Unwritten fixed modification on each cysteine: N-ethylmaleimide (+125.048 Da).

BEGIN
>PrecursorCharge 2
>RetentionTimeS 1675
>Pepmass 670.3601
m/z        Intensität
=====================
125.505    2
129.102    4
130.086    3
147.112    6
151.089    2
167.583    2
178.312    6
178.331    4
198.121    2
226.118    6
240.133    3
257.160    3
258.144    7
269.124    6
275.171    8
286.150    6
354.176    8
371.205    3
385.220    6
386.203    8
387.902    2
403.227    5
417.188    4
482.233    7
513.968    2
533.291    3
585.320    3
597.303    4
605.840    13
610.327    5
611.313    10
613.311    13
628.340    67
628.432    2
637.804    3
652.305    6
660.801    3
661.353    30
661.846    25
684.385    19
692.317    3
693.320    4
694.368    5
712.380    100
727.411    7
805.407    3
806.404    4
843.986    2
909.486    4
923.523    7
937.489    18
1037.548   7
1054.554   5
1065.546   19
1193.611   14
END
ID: ERMPVVPQQQK
Reliability: 99%
Competing matches: none close
Formula: C57H98N18O17S
Calculated monoisotopic mass: 1338.7078 Da
Intensity explained: 86%
Bond coverage: 8 of 10
Neutral mass: 1338.706 Da
Stretches of unproven order: P4-V5, P7-Q8
Peak identities: y1-H2O = 129.102, y1-NH3 = 130.086, y1 = 147.112, int(PQ-CO) = 198.121, int(PQ) = 226.118, y2-H2O = 257.160, y2-NH3 = 258.144, b2-NH3 = 269.124, y2 = 275.171, b2 = 286.150, int(PQQ) = 354.176, y3-H2O = 385.220, y3-NH3 = 386.203, y3 = 403.227, b3 = 417.188, int(PQQQ) = 482.233, b10++ = 597.303, y10++ = 605.840, y5-NH3 = 611.313, b5 = 613.311, y5 = 628.340, prec-H2O++ = 661.353, prec-NH3++ = 661.846, a6 = 684.385, b6-H2O = 694.368, b6 = 712.380, y6 = 727.411, y8 = 923.523, b8 = 937.489, y9-NH3 = 1037.548, y9 = 1054.554, b9 = 1065.546, b10 = 1193.611

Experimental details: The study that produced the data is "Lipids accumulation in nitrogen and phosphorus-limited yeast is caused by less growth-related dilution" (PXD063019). Species listed for the study: Yarrowia lipolytica and Rhodotorula toruloides. Conditions of this sample: strain: IFO0880; material: cells; method: label-free data-dependent acquisition, Orbitrap Fusion Lumos. Digestion protease: trypsin. Spectra were acquired by HCD fragmentation.